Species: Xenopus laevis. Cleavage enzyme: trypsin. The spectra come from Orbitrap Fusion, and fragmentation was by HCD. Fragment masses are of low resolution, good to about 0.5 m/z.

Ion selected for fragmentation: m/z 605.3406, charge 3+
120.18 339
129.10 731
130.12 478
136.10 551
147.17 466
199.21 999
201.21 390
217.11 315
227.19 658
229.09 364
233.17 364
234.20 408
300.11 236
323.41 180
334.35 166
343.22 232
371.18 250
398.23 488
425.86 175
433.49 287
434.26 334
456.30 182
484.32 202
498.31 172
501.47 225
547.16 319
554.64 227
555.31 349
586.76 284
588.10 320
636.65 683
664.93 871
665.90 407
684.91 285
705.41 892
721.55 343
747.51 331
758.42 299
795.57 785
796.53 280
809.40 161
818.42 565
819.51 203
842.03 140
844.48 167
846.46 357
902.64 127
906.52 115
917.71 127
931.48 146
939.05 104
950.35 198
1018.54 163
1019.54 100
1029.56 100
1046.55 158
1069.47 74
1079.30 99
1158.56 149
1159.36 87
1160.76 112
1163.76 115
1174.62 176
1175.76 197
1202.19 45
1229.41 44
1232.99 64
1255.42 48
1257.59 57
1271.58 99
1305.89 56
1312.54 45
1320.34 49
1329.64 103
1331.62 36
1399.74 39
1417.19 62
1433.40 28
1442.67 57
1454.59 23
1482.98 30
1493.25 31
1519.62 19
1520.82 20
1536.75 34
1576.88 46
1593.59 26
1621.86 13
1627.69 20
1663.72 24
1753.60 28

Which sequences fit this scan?
VEAAIALQSLISNQSAAK
Confidence: 99%
Other contenders: none in contention

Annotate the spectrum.
147.17  y1+
705.41  y7+
818.42  y8+
931.48  y9+
1018.54  y10+
758.42  y15++
229.09  b2+
300.11  b3+
371.18  b4+
484.32  b5+
129.10  y1-H2O+
433.49  b9-H2O++
201.21  a2+
343.22  a4+
456.30  a5+
555.31  b6+ or b11++
819.51  y8+ isotope
1019.54  y10+ isotope

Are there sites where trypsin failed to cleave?
Zero missed sites.

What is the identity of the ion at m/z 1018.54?
At m/z 1018.54 the ion is y10+, which denotes the last 10 residues (SLISNQSAAK), charge 1+.

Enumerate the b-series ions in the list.
b2, b3, b4 and b5.